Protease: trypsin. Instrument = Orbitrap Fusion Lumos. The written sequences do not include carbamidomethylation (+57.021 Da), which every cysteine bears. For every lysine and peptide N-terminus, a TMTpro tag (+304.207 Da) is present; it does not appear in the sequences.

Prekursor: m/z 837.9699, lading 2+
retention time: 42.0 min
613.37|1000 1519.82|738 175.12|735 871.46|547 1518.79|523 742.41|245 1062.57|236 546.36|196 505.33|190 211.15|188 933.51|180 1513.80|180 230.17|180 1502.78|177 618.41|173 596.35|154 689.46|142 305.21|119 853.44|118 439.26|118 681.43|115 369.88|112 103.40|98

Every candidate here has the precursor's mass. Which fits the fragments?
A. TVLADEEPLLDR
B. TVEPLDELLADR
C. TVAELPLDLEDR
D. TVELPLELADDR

Option A. The b and y ion matches total 9 for A, 2 for B, 2 for C and 2 for D.

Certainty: confident, 99%
Identified fragments: y1 = 175.12, PL internal = 211.15, cleaved tag = 305.21, b2 = 505.33, y5-NH3 = 596.35, y5 = 613.37, b3 = 618.41, b4 = 689.46, y6 = 742.41, y7-H2O = 853.44, y7 = 871.46, b6 = 933.51, b7 = 1062.57